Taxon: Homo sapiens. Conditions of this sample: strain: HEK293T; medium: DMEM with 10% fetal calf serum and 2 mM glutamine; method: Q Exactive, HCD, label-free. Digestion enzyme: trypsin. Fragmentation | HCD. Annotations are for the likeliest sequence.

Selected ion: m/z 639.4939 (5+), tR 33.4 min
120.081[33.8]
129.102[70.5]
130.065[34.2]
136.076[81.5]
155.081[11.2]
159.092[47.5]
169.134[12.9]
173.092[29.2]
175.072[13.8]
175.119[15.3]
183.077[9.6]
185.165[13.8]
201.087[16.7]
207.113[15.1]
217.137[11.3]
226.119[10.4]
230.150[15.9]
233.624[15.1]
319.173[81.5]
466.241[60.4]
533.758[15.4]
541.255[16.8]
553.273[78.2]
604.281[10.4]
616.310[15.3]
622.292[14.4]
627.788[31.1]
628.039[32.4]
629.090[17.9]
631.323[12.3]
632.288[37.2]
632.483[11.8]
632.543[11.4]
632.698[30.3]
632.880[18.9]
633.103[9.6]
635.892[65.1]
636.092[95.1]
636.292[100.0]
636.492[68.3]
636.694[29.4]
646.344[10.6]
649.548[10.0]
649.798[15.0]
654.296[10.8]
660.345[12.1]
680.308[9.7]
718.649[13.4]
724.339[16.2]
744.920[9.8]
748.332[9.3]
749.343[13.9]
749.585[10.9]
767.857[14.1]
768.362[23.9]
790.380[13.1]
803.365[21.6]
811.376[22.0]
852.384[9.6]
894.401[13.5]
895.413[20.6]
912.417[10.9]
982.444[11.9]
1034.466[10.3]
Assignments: Imm-F = 120.081; Imm-Y = 136.076; Imm-W = 159.092; a2 = 173.092; internal-SS = 175.072; y1 = 175.119; b2-H2O = 183.077; b2 = 201.087; internal-TK = 230.150; y4^2 = 233.624; y3 = 319.173; y4 = 466.241; y15^3 = 541.255; y5 = 553.273; b6-H2O = 616.310; y17^3 = 622.292; precursor-H2O^5 = 635.892; precursor-NH3^5 = 636.092; precursor-NH3^5 13C = 636.292; precursor-NH3^5 13C2 = 636.492; precursor-NH3^5 13C3 = 636.694; y19^3 = 680.308; y20^3 = 718.649; y13^2 = 724.339; y14^2 = 767.857; y14^2 13C = 768.362; y7 = 803.365; y15^2 = 811.376; b8-H2O = 894.401; y16-H2O^2 = 895.413; b8 = 912.417
First choice: EATKGFYDKDSSGWSSSKDKDAYSSFGSR
Chance of being right: 90%
Other possibilities: nothing close
Modifications: none; Molecular formula: C138H201N37O51; Calculated mass: 3192.4272 Da; Precursor error: +1.8 ppm; Share of listed intensity explained: 65%; Protein: ATP-dependent RNA helicase DDX3X (DDX3X, O00571); Organism: Homo sapiens; Observed mass: 3192.433 Da; Order not fixed by the main ion series: E1-A2, T3-D8, G13-W14, S17-A22, Y23-S24, G27-S28